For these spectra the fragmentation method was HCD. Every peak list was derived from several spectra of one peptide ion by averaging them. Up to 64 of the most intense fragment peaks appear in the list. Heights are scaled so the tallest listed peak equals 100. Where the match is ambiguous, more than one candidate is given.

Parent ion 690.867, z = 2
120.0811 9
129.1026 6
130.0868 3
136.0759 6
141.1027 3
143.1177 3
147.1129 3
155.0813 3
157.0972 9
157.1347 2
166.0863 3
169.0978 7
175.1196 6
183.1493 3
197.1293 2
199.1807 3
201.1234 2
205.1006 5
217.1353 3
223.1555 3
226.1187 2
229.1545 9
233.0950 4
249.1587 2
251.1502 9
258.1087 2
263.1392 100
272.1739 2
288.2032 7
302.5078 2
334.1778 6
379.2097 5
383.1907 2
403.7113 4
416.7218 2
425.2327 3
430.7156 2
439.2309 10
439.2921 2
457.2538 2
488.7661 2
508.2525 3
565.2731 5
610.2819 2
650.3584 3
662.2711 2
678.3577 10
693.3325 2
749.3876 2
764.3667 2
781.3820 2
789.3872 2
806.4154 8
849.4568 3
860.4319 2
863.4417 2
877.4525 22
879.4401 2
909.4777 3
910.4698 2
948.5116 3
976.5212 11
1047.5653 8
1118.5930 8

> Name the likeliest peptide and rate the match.
LHQEGIQAVAAPF
Certainty: 0.99
Not ruled out: none found

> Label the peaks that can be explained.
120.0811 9 imm F
129.1026 6 none
130.0868 3 none
136.0759 6 none
141.1027 3 internal-AP-CO
143.1177 3 none
147.1129 3 none
155.0813 3 none
157.0972 9 none
157.1347 2 none
166.0863 3 y1
169.0978 7 internal-AP
175.1196 6 none
183.1493 3 none
197.1293 2 none
199.1807 3 none
201.1234 2 none
205.1006 5 none
217.1353 3 none
223.1555 3 a2
226.1187 2 none
229.1545 9 none
233.0950 4 none
249.1587 2 none
251.1502 9 b2
258.1087 2 internal-QE
263.1392 100 y2
272.1739 2 none
288.2032 7 none
302.5078 2 none
334.1778 6 y3
379.2097 5 b3
383.1907 2 none
403.7113 4 b7²⁺
416.7218 2 none
425.2327 3 none
430.7156 2 b8-NH3²⁺
439.2309 10 b8²⁺
439.2921 2 none
457.2538 2 none
488.7661 2 b9²⁺
508.2525 3 b4
565.2731 5 b5
610.2819 2 none
650.3584 3 a6
662.2711 2 none
678.3577 10 b6
693.3325 2 none
749.3876 2 none
764.3667 2 none
781.3820 2 none
789.3872 2 b7-NH3
806.4154 8 b7
849.4568 3 a8
860.4319 2 b8-NH3
863.4417 2 none
877.4525 22 b8
879.4401 2 none
909.4777 3 none
910.4698 2 none
948.5116 3 none
976.5212 11 b9
1047.5653 8 b10
1118.5930 8 b11

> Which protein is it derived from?
5-keto-D-gluconate 5-reductase (idnO, P0A9P9), residues 53 to 65.